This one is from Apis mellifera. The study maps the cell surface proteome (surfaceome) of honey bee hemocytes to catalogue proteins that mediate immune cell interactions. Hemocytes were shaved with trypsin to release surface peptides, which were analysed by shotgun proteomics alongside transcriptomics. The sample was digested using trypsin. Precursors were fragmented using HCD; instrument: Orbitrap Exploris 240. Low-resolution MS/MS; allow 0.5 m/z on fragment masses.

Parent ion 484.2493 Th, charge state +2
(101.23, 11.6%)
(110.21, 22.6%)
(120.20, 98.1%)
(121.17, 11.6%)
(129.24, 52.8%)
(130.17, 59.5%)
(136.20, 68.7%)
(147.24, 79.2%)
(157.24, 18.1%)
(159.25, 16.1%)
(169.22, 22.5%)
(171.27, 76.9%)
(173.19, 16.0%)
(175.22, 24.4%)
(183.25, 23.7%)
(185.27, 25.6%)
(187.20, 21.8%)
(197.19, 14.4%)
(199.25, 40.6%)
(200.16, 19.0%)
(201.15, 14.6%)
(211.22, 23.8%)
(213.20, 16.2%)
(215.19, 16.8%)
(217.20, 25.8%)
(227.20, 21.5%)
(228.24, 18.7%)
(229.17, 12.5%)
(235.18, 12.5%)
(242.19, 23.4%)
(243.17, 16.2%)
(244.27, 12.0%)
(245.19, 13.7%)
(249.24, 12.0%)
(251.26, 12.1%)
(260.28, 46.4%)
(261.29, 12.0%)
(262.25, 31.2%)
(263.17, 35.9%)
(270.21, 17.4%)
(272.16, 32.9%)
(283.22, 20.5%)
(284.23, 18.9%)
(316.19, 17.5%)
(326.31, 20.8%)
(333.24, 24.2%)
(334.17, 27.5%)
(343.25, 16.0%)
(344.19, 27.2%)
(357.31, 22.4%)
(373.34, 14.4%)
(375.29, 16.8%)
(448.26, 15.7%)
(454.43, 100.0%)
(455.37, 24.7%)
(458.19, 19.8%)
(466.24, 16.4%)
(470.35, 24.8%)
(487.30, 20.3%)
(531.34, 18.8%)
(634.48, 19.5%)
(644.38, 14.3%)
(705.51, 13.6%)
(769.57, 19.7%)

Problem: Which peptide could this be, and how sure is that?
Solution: M[Oxidation]DAFNIIK [99%]

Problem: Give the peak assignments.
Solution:
ion	m/z
Imm-F	120.20
y1-H2O	129.24
y1	147.24
a2	235.18
y2-H2O	242.19
b2-H2O	245.19
y2	260.28
b2	263.17
b3-H2O	316.19
b3	334.17
y3	373.34
y4	487.30
y5	634.48
y6	705.51